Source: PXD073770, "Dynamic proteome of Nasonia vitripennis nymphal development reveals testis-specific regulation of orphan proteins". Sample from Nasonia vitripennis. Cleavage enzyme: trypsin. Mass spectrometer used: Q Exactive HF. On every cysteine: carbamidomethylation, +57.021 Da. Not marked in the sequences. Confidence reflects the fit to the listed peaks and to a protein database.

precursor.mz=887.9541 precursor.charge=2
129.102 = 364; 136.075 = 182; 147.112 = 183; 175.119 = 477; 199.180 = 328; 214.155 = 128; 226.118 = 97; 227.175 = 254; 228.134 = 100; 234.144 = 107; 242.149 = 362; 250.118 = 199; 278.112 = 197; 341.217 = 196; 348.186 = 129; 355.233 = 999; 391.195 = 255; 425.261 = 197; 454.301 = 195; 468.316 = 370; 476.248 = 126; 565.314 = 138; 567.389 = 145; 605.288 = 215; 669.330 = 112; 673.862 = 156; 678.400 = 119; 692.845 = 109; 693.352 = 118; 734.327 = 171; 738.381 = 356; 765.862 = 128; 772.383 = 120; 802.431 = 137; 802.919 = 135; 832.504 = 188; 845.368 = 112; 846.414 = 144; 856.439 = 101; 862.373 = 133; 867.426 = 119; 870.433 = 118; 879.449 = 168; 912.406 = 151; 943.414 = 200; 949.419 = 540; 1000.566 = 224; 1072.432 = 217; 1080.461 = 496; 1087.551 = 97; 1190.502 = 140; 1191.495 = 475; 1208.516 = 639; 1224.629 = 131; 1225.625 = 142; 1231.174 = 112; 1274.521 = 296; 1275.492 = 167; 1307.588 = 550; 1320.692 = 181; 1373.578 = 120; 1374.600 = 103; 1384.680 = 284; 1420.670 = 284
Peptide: LLQLVQMSQEEQNSK
Estimated probability: 0.99
PTMs: none | Molecular formula: C74H127N21O27S | Calculated monoisotopic mass: 1773.8931 Da | Error: +0.3 ppm | Matched intensity: 54% | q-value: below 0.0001 | Observed mass: 1773.894 Da
Ion assignments: 355.233 is b3; 1208.516 is y10; 1307.588 is y11; 949.419 is y8; 1080.461 is y9; 1191.495 is y10-NH3; 468.316 is b4; 129.102 is y1-H2O; 242.149 is internal LQ; 199.180 is a2; 1420.670 is y12; 227.175 is b2; 605.288 is y5; 341.217 is internal QLV; 454.301 is internal LQLV; 147.112 is y1; 734.327 is y6; 567.389 is b5; 1190.502 is y10-H2O; 348.186 is y3; 214.155 is internal LQ-CO; 765.862 is y13-H2O^2; 476.248 is y4; 845.368 is y7-NH3; 234.144 is y2; 228.134 is internal VQ